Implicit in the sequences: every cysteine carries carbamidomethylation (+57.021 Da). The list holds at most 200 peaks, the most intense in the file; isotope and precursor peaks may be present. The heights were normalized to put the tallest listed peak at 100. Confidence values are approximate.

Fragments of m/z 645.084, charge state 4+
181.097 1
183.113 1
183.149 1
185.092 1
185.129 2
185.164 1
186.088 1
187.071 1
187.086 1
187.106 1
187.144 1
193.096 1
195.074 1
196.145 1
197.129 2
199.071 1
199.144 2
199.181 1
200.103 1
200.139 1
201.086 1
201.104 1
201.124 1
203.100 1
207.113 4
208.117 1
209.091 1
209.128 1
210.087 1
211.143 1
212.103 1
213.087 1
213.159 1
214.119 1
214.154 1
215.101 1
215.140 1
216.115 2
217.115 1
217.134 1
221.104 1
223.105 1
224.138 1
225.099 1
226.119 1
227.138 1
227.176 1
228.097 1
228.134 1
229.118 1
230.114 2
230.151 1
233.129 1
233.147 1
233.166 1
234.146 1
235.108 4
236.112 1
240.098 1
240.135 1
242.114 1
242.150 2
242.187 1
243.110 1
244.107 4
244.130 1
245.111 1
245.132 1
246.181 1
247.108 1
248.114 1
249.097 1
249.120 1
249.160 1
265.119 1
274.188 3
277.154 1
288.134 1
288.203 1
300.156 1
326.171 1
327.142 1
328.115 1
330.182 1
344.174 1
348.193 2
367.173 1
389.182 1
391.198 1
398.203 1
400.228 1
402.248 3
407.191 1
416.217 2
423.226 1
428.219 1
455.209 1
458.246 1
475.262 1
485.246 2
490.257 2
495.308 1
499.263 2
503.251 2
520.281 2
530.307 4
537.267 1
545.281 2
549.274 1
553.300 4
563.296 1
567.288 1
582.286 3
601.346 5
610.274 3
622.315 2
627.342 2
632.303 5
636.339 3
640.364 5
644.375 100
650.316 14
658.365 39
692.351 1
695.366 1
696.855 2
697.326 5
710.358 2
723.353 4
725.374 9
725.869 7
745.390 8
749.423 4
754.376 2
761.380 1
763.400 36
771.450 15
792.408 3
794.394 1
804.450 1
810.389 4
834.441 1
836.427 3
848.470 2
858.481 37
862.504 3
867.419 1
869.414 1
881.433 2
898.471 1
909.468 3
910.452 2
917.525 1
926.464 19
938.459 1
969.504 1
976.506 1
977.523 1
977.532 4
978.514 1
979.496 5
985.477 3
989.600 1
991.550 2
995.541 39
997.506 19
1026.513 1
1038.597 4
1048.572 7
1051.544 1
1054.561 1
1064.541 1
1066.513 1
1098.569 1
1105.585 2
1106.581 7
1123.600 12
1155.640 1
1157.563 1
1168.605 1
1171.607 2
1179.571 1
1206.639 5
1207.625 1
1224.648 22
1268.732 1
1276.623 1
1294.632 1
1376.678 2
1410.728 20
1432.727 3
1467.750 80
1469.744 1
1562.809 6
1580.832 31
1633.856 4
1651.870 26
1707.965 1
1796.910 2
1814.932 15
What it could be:
  DKTASFLYALGWTQHSIGAQNIR (0.99)
PTMs: none | Elemental formula: C116H177N33O34 | Monoisotopic mass: 2576.3136 Da | Bonds covered: 19 of 22 | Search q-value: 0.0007
Peak annotations: 1467.750: y13; 658.365: y6; 995.541: y9; 858.481: y8; 763.400: b7; 1580.832: y14; 1651.870: y15; 1224.648: y11; 1410.728: y12; 997.506: b9; 926.464: b8; 771.450: y7; 1814.932: y16; 650.316: b6; 1123.600: y10; 725.374: y13-H2O 2+; 745.390: b7-H2O; 1106.581: y10-NH3; 725.869: y13-H2O 2+ M+1; 601.346: y5; 979.496: b9-H2O; 632.303: b6-H2O; 1206.639: y11-H2O; 244.107: int. GW; 1633.856: y15-H2O; 977.532: y9-H2O; 207.113: int. SF-CO; 553.300: y10-H2O 2+; 235.108: int. SF; 530.307: y4; 402.248: y3; 696.855: y12-H2O 2+; 185.129: int. AL; 1105.585: y10-H2O; 348.193: int. SFL; 416.217: b4; 1796.910: y16-H2O; 216.115: int. GW-CO; 503.251: b5; 242.150: int. ALG; 230.114: int. TQ; 249.160: int. LY-CO; 969.504: a9; 226.119: b2-H2O; 225.099: int. HS; 898.471: a8; 367.173: int. TQH; 277.154: int. LY; 978.514: y9-NH3; 201.124: int. SI; 288.203: y2; 398.203: b4-H2O; 244.130: b2; 288.134: int. WT; 407.191: int. TASF; 200.103: int. AQ; 330.182: int. SFL-H2O; 245.111: int. GW M+1; 228.134: int. NI; 212.103: int. TQ-H2O; 1207.625: y11-NH3; 200.139: int. NI-CO; 183.113: int. SI-H2O; 243.110: int. QN; 245.132: b2 M+1; 236.112: int. SF M+1; 230.151: int. KT; 208.117: int. SF-CO M+1

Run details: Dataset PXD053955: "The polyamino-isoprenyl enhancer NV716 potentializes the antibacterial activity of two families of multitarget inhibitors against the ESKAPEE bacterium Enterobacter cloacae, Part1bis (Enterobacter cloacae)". The origin of the sample is Enterobacter cloacae. Conditions of this sample: strain: ATCC 23355; material: cell lysate; extract: streptavidin enrichment of click-labelled proteins. Peptides were generated by digestion with trypsin. These spectra were measured on Q Exactive Plus. These are deconvoluted peaks, so an ion of higher charge, the precursor included, can appear at its 1+ m/z.